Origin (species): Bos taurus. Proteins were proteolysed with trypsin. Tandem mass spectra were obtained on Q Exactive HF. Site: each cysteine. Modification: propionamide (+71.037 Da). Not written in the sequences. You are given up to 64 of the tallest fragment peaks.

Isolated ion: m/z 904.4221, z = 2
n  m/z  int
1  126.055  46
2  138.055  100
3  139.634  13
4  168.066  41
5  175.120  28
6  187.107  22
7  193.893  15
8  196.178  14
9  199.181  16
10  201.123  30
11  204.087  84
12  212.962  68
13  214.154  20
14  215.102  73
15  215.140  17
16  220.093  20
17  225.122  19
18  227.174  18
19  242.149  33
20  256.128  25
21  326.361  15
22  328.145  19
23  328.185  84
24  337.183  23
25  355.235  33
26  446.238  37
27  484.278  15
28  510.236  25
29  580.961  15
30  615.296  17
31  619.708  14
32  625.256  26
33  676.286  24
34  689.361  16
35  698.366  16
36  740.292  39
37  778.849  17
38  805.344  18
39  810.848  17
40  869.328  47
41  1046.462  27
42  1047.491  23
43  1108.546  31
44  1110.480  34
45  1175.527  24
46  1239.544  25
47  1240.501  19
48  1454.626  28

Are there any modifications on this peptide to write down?
Yes, this peptide has deamidation on N10 and oxidation on M14.

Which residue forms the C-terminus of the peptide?
The residue is arginine (R).

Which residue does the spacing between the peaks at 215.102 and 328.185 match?
They sit 113.083 apart, and that matches leucine or isoleucine (L/I) (residue mass 113.084).

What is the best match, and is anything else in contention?
DVILQELQEN[Deamidated]DTSM[Oxidation]R
Conf.: 0.99
Alternatives: none found

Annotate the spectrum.
m/z 328.185: b3
m/z 215.102: b2
m/z 869.328: y7
m/z 740.292: y6
m/z 446.238: y4-CH4SO
m/z 1110.480: y9
m/z 355.235: int(ILQ)
m/z 175.120: y1
m/z 625.256: y5
m/z 510.236: y4
m/z 676.286: y6-CH4SO
m/z 187.107: a2
m/z 698.366: b6
m/z 484.278: int(ILQE)

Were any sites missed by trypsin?
Zero.

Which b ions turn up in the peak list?
b2, b3 and b6.

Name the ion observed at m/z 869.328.
m/z 869.328 = y7; the last 7 residues (ENDTSMR), charge 1+.

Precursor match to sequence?
From the calculated m/z, 904.4226, an error of -0.5 ppm follows.